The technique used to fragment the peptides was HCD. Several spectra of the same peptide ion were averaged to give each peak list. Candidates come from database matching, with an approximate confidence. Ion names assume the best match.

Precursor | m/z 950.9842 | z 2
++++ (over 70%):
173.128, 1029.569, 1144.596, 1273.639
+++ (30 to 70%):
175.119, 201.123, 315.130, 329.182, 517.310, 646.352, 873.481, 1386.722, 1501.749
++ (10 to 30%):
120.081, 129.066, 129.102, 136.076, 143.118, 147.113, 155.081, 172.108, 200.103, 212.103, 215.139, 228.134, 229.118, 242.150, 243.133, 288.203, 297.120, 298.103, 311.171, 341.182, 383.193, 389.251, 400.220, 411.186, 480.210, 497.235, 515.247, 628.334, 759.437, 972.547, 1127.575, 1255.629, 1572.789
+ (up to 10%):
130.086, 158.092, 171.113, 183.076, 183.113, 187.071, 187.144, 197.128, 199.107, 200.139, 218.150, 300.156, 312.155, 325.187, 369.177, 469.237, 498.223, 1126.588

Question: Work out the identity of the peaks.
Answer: 158.092 = y1-NH3, 172.108 = int(QA-CO), 173.128 = a2, 175.119 = y1, 183.113 = b2-H2O, 187.071 = int(AD), 187.144 = int(TI-CO), 197.128 = int(TI-H2O), 200.103 = int(QA), 200.139 = int(NL-CO), 201.123 = b2, 215.139 = int(TI), 228.134 = int(NL), 229.118 = int(DL), 242.150 = int(LQ), 243.133 = int(LE), 288.203 = y2, 300.156 = int(ADL), 311.171 = b3-H2O, 312.155 = b3-NH3, 315.130 = int(QAD), 329.182 = b3, 383.193 = b4-NH3, 389.251 = y3, 400.220 = b4, 497.235 = b5-H2O, 498.223 = b5-NH3, 515.247 = b5, 517.310 = y4, 628.334 = b6, 646.352 = y5, 759.437 = y6, 873.481 = y7, 972.547 = y8, 1029.569 = y9, 1126.588 = y10-H2O, 1127.575 = y10-NH3, 1144.596 = y10, 1273.639 = y11, 1386.722 = y12, 1501.749 = y13, 1572.789 = y14

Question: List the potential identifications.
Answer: SLQADLEN(+0.98)GVNLEQTIR
Assignment confidence: 0.99

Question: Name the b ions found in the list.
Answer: b2, b3, b4, b5 and b6.

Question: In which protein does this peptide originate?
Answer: Formate acetyltransferase 1 (pflB, P09373), residues 203 to 219.

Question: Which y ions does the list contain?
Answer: y1, y2, y3, y4, y5, y6, y7, y8, y9, y10, y11, y12, y13 and y14.

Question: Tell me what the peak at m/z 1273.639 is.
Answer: m/z 1273.639 is labelled y11, which refers to the last 11 residues (ENGVNLEQTIR), charge 1+.